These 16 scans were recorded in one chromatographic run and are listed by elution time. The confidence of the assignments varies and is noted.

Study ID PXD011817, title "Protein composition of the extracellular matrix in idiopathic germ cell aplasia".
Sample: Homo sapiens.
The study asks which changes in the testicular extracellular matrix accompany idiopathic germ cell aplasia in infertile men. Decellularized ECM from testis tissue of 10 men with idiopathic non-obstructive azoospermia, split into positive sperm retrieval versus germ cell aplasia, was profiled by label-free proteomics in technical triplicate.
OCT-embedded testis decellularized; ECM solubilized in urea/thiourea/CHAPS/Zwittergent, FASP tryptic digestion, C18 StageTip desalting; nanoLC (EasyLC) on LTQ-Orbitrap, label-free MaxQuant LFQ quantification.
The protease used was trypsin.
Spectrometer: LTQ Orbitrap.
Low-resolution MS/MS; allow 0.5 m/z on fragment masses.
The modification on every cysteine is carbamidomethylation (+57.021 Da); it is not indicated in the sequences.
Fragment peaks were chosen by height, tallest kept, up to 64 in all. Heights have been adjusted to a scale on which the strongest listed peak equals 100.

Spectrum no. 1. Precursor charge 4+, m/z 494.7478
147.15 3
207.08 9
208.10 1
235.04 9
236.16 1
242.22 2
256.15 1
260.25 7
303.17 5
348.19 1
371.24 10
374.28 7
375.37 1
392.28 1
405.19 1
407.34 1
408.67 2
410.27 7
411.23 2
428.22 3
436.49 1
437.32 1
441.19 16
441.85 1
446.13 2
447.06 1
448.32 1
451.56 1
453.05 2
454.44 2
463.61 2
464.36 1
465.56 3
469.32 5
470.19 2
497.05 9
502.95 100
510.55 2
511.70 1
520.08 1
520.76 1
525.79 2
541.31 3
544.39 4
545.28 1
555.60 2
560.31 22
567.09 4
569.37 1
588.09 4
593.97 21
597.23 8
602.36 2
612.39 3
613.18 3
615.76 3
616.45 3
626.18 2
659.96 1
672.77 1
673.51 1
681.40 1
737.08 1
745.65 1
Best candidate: GPTGDPGK(+43.01)NGDKGHAGLAGAR
Certainty: about even
Alternative assignments: (+43.01)-GPTGDPGKNGDKGHAGLAGAR - less likely
The peaks do not settle the modification site.
What each peak is (best match):
b5-H2O+: 410.27
y4+: 374.28
y3+: 303.17
y6+: 544.39
b5+: 428.22
y13++: 612.39
b5-H2O+ 13C: 411.23
y6+ 13C: 545.28
y4+ 13C: 375.37

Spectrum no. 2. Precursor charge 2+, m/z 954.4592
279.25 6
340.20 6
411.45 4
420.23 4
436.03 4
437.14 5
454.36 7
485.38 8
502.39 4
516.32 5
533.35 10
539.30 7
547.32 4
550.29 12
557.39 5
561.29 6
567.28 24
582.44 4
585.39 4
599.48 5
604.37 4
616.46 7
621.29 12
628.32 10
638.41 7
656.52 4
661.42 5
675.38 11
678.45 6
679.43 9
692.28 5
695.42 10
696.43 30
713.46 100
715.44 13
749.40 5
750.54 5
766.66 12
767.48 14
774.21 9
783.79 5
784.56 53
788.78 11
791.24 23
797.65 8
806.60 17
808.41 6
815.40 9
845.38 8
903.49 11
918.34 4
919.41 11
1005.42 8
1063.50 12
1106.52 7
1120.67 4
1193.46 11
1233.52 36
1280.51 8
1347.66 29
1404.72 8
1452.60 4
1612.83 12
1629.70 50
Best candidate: ADRLTASSTCGLNGPQPY
Certainty: almost certain
Mods: only the fixed ones; Monoisotopic mass: 1906.8843 Da; Residues the ladder does not order: D2-L4, P15-Q16, P17-Y18
What each peak is:
b8-H2O+: 784.56
b16+: 1629.70
b12+: 1233.52
b13+: 1347.66
b7+: 715.44
b10+: 1063.50
b16-NH3+: 1612.83
b9+: 903.49
y17++: 919.41
y11+: 1193.46
y6+: 675.38
b6+: 628.32
b16++: 815.40
y9+: 1005.42
y12+: 1280.51
y8+: 845.38
b14+: 1404.72
b5-H2O+: 539.30
y10+: 1106.52
y5+: 561.29
y2+: 279.25
b5+: 557.39
b11+: 1120.67
y14+: 1452.60

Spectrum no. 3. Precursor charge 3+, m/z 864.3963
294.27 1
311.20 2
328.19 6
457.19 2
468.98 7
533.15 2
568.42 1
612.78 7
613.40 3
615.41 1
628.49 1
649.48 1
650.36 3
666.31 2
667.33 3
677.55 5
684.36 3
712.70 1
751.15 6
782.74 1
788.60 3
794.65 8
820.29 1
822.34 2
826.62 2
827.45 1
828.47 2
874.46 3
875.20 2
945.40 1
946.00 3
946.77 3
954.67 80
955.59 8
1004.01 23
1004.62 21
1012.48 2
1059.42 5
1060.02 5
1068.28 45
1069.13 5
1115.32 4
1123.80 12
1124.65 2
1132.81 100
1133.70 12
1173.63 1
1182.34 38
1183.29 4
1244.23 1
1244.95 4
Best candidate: NNVEQVCCSFECQPARGPP(+15.99)GLR
Certainty: about even
Alternative assignments: NNVEQVCCSFECQP(+15.99)ARGPPGLR - less likely
The peaks do not settle the modification site.
What each peak is (best match):
y19++: 1132.81
y16++: 954.67
y18++: 1068.28
y20++: 1182.34
y17++: 1004.01
y19-H2O++ or b19++: 1123.80
y14++: 794.65
y11++: 612.78
y9++: 468.98
y13++: 751.15
y12++: 677.55
b6-NH3+: 667.33
y15++: 874.46
y20+++: 788.60
b6-H2O+: 666.31

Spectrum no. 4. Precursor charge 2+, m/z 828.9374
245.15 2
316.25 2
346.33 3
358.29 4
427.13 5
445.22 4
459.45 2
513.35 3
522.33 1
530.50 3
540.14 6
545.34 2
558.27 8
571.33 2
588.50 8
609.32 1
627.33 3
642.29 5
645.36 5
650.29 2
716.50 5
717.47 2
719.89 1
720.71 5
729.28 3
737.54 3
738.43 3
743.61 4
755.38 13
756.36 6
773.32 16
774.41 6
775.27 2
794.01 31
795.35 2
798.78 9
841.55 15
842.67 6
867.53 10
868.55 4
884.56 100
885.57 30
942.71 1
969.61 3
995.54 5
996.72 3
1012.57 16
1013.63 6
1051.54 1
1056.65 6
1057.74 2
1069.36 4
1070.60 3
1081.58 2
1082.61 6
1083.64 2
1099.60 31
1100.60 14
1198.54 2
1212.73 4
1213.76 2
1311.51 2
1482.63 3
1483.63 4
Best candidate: SLDEISQPAQELK(+43.01)R
Certainty: highly likely
Mods: carbamylation on K13; Monoisotopic mass: 1655.8479 Da; Residues the ladder does not order: S1-E4, P8-A9
What each peak is:
y7+: 884.56
y9+: 1099.60
y7+ 13C: 885.57
b7+: 773.32
y8+: 1012.57
y9+ 13C: 1100.60
b7-H2O+: 755.38
y7-NH3+: 867.53
y4+: 588.50
b5+: 558.27
y9-NH3+: 1082.61
b5-H2O+: 540.14
b7+ 13C: 774.41
y8+ 13C: 1013.63
y8-NH3+: 995.54
b4-H2O+: 427.13
b6+: 645.36
y5+: 716.50
y10+: 1212.73
b4+: 445.22
y7-NH3+ 13C: 868.55
b13+: 1482.63
b6-H2O+: 627.33
y2+: 346.33
y8-NH3+ 13C: 996.72
y9-NH3+ 13C: 1083.64
y5+ 13C: 717.47
y4-NH3+: 571.33
y10+ 13C: 1213.76
b11+: 1198.54
y9-H2O+: 1081.58
b10-H2O+: 1051.54

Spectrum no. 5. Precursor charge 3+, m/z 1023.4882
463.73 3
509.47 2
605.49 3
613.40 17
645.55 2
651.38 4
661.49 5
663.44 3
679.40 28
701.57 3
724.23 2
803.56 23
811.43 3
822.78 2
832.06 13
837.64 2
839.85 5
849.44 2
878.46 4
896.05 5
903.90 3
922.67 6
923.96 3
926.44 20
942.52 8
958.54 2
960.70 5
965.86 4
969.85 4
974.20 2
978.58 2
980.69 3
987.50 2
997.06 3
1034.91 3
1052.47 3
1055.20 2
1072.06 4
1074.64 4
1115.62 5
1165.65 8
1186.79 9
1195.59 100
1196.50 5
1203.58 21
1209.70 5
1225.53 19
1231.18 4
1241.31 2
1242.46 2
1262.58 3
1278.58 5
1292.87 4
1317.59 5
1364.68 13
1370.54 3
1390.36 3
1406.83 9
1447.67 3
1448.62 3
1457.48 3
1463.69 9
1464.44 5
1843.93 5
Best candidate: GLP(+15.99)GPP(+15.99)GAP(+15.99)GPQGFQGPPGEP(+15.99)GEPGASGPMGPR
Certainty: about even
What each peak is:
y25++: 1195.59
b8+: 679.40
y17++: 803.56
y10+: 926.44
y13+: 1225.53
y13++: 613.40
y29++: 1364.68
y18++: 832.06
y25-H2O++: 1186.79
b16+: 1463.69
b15+: 1406.83
b20++: 922.67
y19++: 896.05
b20+: 1843.93
b14+: 1278.58
b23++: 1072.06
y26++: 1231.18
b12+: 1074.64
a8+: 651.38
b32++: 1447.67
y10++: 463.73
y9-H2O+: 811.43
b10+: 849.44

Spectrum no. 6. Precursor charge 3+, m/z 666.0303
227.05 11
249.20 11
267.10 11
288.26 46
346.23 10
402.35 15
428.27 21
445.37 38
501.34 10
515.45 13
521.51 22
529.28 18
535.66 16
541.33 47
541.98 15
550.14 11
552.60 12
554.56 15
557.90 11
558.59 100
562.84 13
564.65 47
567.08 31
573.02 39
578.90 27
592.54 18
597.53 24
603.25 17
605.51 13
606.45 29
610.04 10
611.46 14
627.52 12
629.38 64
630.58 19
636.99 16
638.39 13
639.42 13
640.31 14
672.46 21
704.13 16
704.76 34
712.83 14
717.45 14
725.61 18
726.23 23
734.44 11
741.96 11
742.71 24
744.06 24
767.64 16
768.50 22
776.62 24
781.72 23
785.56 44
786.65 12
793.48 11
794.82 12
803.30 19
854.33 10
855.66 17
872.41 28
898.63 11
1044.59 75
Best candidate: FDEHQSKPEILNLVK(+43.01)R
Certainty: highly likely
Mods: carbamylation on K15; Monoisotopic mass: 1995.0538 Da; Residues the ladder does not order: F1-E3, Q5-K7, P8-E9, K15-R16
What each peak is:
y4+: 558.59
y6+: 785.56
y3+: 445.37
b10++: 606.45
b7+: 872.41
b13++: 776.62
y6-NH3+: 768.50
y3-NH3+: 428.27
y5+: 672.46
y13++: 803.30
b4+: 529.28
b5-NH3+: 640.31
y9++: 562.84
y6+ 13C: 786.65
y12++: 734.44
y7+: 898.63
y2+: 346.23

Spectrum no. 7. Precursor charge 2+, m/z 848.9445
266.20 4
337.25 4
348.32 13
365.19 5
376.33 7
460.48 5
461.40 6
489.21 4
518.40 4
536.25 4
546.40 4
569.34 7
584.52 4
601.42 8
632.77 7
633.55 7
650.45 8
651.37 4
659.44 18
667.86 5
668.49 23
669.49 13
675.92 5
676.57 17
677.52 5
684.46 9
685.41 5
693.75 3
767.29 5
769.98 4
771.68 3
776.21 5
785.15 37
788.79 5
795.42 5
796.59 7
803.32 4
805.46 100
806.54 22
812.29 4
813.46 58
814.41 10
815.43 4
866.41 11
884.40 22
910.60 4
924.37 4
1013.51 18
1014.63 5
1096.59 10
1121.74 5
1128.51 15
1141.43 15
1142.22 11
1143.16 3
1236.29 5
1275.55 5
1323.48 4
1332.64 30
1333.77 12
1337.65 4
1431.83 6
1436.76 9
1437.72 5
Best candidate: AGHVGFDSLPDQLVNK
Certainty: almost certain
Mods: none; Monoisotopic mass: 1695.8580 Da; Residues the ladder does not order: A1-G2, S8-L9, P10-D11, Q12-L13, N15-K16
What each peak is:
y7+: 813.46
y14++: 785.15
y12+: 1332.64
b9+: 884.40
y9+: 1013.51
y10+: 1128.51
y12+ 13C: 1333.77
b9-H2O+: 866.41
b11+: 1096.59
y7+ 13C: 814.41
b7+: 684.46
b14+: 1436.76
y5+: 601.42
b6+: 569.34
y13+: 1431.83
y9+ 13C: 1014.63
b4+: 365.19
y7-H2O+: 795.42
b14+ 13C: 1437.72
y11+: 1275.55
b13+: 1337.65
a4+: 337.25
b3+: 266.20

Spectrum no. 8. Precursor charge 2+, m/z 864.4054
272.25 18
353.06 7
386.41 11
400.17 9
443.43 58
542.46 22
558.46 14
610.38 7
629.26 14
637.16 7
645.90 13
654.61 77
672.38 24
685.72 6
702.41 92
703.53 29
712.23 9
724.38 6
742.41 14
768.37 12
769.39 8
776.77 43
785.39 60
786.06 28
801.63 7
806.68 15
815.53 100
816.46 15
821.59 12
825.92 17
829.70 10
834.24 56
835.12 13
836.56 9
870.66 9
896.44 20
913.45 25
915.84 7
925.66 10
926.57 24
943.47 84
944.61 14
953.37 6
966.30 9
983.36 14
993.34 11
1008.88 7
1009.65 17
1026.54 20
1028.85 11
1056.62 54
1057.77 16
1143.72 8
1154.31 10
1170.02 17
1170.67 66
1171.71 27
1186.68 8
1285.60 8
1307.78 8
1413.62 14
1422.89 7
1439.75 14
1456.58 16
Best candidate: (+43.01)-DFDHNLQLCVGNPR
Certainty: more likely than not
What each peak is:
y7+: 815.53
y6+: 702.41
y8+: 943.47
y11++: 654.61
y10+: 1170.67
b6+: 785.39
y4+: 443.43
y9+: 1056.62
y6+ 13C: 703.53
y10+ 13C: 1171.71
b7+: 913.45
b5+: 672.38
y8-NH3+: 926.57
y5+: 542.46
b7-NH3+: 896.44
b8+: 1026.54
y2+: 272.25
b12+: 1456.58
y9+ 13C: 1057.77
y7+ 13C: 816.46
y8+ 13C: 944.61
b12-NH3+: 1439.75
b6-NH3+: 768.37
y3+: 386.41
y11+: 1307.78
b10+: 1285.60
b9+: 1186.68
y12+: 1422.89

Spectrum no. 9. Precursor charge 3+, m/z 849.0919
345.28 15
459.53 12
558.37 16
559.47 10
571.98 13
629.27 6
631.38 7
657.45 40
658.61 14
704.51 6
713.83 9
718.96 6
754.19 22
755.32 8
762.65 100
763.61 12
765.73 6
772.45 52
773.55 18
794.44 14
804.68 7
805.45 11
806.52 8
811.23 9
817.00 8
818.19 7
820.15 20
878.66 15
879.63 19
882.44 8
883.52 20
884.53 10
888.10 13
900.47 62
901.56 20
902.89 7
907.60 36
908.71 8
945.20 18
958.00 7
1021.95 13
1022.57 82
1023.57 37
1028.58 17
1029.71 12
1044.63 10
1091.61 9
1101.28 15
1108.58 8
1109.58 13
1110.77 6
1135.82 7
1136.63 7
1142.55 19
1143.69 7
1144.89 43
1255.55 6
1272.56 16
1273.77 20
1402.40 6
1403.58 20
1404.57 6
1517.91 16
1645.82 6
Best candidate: TRPEFYLN(+0.98)SYMNKQDVVNAVR
Certainty: almost certain
Mods: deamidation on N8; Monoisotopic mass: 2544.2431 Da; Residues the ladder does not order: T1-R2, P3-F5, A19-R21
What each peak is:
y13++: 762.65
b8+: 1022.57
y8+: 900.47
y7+: 772.45
y19++: 1144.89
y6+: 657.45
b8+ 13C: 1023.57
b7+: 907.60
y11+: 1273.77
y8+ 13C: 901.56
b11+: 1403.58
y8-NH3+: 883.52
y14++: 820.15
y10+: 1142.55
b15++: 945.20
y7+ 13C: 773.55
y9+: 1028.58
b10+: 1272.56
b12+: 1517.91
y5+: 558.37
y3+: 345.28
b18++: 1101.28
b14-H2O++: 878.66
y6+ 13C: 658.61
b6+: 794.44
y10++: 571.98
b9+: 1109.58
y4+: 459.53
y9+ 13C: 1029.71
y8-NH3+ 13C: 884.53
b9-H2O+: 1091.61
y8-H2O+: 882.44
b7+ 13C: 908.71
y10+ 13C: 1143.69
y19-H2O++: 1135.82
b5+: 631.38
y16++: 958.00
y12++: 718.96
b11+ 13C: 1404.57
b13+: 1645.82
b9+ 13C: 1110.77

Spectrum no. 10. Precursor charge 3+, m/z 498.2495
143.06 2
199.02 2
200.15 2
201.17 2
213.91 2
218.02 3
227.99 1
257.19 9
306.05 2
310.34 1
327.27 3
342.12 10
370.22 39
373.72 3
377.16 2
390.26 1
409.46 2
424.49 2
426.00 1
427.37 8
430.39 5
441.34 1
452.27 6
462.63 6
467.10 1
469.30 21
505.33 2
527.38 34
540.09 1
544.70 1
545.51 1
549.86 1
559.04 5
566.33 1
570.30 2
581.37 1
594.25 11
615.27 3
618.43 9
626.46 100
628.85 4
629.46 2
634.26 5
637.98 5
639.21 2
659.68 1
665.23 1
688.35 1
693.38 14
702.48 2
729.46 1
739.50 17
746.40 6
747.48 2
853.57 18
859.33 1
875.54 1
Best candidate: FQSAAIGALQEASEA
Certainty: highly likely
Mods: none; Monoisotopic mass: 1491.7205 Da; Residues the ladder does not order: F1-I6, G7-A8, Q10-E11, E14-A15
What each peak is:
b14-H2O++: 693.38
b12++: 594.25
b6+: 618.43
b8+: 746.40
y6+: 634.26
b11++: 559.04
b9++: 430.39
b13++: 637.98
b13-H2O++: 628.85
b8++: 373.72

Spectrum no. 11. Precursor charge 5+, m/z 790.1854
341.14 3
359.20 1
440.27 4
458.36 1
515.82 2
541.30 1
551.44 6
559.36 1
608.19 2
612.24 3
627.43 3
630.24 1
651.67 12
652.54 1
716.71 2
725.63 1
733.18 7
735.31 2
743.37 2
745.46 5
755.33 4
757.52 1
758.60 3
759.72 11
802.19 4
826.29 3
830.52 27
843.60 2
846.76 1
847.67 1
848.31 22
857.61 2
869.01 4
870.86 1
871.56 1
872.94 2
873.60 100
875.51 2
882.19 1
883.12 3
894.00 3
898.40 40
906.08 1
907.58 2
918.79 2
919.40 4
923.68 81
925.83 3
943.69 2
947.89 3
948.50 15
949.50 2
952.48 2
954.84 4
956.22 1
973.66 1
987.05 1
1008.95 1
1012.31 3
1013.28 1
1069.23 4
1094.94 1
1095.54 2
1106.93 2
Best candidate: (+43.01)-DVTVTAIGIGDM(+15.99)FHEKHESENLYSIACDKPQQVR
Certainty: highly likely
Mods: carbamylation on the N-terminus and oxidation on M12; Monoisotopic mass: 3945.8626 Da; Residues the ladder does not order: D1-Y23, S24-I25, C27-D28, P30-R34
What each peak is:
y11++: 651.67
y9++: 551.44
b4-H2O+: 440.27
y6+: 755.33
y5+: 627.43
b6-H2O+: 612.24
b3-H2O+: 341.14
y8++: 515.82

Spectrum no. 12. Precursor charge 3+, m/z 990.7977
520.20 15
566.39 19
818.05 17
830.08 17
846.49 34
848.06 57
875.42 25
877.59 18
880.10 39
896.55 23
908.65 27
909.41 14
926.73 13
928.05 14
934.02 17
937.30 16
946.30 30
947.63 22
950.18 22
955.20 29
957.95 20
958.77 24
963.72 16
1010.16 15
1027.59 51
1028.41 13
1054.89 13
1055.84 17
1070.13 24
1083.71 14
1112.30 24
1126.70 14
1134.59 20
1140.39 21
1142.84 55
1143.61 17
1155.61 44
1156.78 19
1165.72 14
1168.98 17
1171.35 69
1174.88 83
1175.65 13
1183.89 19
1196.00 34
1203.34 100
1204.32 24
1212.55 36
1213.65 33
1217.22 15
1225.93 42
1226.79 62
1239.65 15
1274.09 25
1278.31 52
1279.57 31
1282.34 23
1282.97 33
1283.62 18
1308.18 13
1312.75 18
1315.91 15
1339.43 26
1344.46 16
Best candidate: GPEGPQGPP(+15.99)GHQGPP(+15.99)GPDECEILDIIM(+15.99)K
Certainty: about even
What each peak is:
y22++: 1203.34
y21++: 1174.88
b11+: 1027.59
b12+: 1155.61
b24++: 1225.93
y15++: 880.10
b13+: 1212.55
b18++: 846.49
b25++: 1282.97
b13+ 13C: 1213.65
y10+: 1279.57
y16++: 908.65
b26++: 1339.43
b22++: 1112.30
b12+ 13C: 1156.78
b6+: 566.39
b23++: 1168.98
b21++: 1055.84
y25++: 1344.46
y4+: 520.20
y24++: 1315.91
b24-H2O++: 1217.22
b11+ 13C: 1028.41

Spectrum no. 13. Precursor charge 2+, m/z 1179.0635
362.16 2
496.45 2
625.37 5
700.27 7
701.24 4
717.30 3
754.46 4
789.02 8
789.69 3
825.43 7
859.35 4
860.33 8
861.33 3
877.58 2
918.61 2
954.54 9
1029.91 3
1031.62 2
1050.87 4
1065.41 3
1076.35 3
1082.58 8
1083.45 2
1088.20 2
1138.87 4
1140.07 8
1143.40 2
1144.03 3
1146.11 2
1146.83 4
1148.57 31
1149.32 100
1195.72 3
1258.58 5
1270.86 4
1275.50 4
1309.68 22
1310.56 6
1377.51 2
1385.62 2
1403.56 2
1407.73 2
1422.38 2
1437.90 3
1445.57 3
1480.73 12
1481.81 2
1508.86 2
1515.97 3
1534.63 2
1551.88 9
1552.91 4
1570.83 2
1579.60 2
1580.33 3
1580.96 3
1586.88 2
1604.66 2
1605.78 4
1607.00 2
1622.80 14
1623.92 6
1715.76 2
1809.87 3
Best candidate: QQYESVAAK(+43.01)NLQEAEEWYK
Certainty: highly likely
Mods: carbamylation on K9; Monoisotopic mass: 2356.0972 Da; Residues the ladder does not order: Q1-V6, W17-K19
What each peak is:
y10+: 1309.68
y13+: 1622.80
y11+: 1480.73
y7+: 954.54
y12+: 1551.88
b8-NH3+: 860.33
y8+: 1082.58
y6+: 825.43
y13+ 13C: 1623.92
y10+ 13C: 1310.56
y4+: 625.37
b11-NH3+: 1258.58
y12+ 13C: 1552.91
y5+: 754.46
b8-H2O+: 859.35
y13-NH3+: 1605.78
y9+: 1195.72
b8-NH3+ 13C: 861.33
b6-H2O+: 717.30
y3+: 496.45
b9-NH3+: 1031.62
b15-NH3+: 1715.76
y8+ 13C: 1083.45
b14-NH3+: 1586.88
y11+ 13C: 1481.81

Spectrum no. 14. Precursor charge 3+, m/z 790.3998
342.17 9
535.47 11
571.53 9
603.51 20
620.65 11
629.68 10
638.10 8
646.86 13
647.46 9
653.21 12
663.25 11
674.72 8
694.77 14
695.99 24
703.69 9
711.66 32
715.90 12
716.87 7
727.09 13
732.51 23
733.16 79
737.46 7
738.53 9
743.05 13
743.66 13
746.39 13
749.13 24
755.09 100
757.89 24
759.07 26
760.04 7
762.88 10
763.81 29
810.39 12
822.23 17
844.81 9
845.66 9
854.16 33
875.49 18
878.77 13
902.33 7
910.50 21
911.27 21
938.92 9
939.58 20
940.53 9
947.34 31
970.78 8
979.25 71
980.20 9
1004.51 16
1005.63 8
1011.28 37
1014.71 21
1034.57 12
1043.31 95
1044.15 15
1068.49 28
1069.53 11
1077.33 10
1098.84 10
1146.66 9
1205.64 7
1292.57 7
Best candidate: (+43.01)-LQGAHLTSILSHEEQM(+15.99)FVNR
Certainty: more likely than not
What each peak is:
y18++: 1043.31
y16++: 979.25
y14++: 854.16
y8+: 1068.49
y18+++: 695.99
y15++: 910.50
y17++: 1014.71
y9++: 603.51
y7+: 939.58
b7-H2O+: 746.39
y10++: 646.86
y6+: 810.39
y16+++: 653.21
b13++: 715.90
b6+: 663.25
y4+: 535.47
y8+ 13C: 1069.53
b15++ or y14-H2O++: 844.81
y11++: 703.69
y19+++: 738.53
b3+: 342.17
y7+ 13C: 940.53
b11-H2O+: 1146.66
y10+: 1292.57
y9+: 1205.64

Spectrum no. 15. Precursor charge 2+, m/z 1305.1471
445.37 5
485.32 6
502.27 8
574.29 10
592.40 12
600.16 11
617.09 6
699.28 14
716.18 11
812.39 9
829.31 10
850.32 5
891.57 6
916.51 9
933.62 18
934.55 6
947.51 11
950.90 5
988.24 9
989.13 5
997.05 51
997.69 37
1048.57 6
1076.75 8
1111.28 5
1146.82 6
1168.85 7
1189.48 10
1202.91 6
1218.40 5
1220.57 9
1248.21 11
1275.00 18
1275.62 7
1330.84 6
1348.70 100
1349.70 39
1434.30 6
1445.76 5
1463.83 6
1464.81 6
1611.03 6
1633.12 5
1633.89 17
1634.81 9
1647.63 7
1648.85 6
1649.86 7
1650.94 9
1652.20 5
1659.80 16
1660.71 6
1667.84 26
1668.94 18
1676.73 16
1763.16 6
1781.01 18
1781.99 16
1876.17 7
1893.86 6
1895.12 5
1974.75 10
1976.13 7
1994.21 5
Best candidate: (+43.01)-ACNLDVILGFDGSRDQNVFVAQK
Certainty: more likely than not
What each peak is:
y12+: 1348.70
y18++: 997.05
y12+ 13C: 1349.70
y15+: 1667.84
y15+ 13C: 1668.94
y8+: 933.62
y16+: 1781.01
b15+: 1676.73
b15-NH3+: 1659.80
y16+ 13C: 1781.99
b6-NH3+: 699.28
y5+: 592.40
b5-NH3+: 600.16
b6+: 716.18
y22++: 1248.21
y17++: 947.51
b7+: 829.31
y5-H2O+: 574.29
y15-NH3+: 1650.94
y8-NH3+: 916.51
b7-NH3+: 812.39
y18-H2O++: 988.24
b4+: 502.27
y15-H2O+: 1649.86
y17-H2O+: 1876.17
y18-NH3+: 1976.13
y17+: 1893.86
y12-H2O+: 1330.84
b15-NH3+ 13C: 1660.71
y8+ 13C: 934.55
y13+: 1463.83
b10+: 1146.82
b4-NH3+: 485.32
y9+: 1048.57
y13+ 13C: 1464.81
b5+: 617.09
y13-H2O+: 1445.76
y4+: 445.37
y20++: 1111.28

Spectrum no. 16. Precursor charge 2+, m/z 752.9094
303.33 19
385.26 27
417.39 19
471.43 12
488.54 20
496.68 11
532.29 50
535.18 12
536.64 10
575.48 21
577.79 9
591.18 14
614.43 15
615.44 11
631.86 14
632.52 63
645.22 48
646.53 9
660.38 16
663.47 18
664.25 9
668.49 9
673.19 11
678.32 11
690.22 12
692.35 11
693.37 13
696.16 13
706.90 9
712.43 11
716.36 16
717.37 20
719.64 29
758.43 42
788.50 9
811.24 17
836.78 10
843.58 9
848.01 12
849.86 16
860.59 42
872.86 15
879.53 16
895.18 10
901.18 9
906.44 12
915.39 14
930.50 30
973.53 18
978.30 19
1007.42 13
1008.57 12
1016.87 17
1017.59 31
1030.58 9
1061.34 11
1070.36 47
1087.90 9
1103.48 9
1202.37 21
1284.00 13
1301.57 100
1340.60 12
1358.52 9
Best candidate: (+43.01)-DIIFLLDGSANVGK
Certainty: highly likely
Mods: carbamylation on the N-terminus; Monoisotopic mass: 1503.7933 Da; Residues the ladder does not order: D1-I3, G13-K14
What each peak is:
b12+: 1301.57
y7+: 632.52
b4+: 532.29
b5+: 645.22
b6+: 758.43
y9+: 860.59
b9+: 1017.59
b8+: 930.50
b3+: 385.26
y6+: 575.48
y5+: 488.54
y4+: 417.39
y3+: 303.33
y10+: 973.53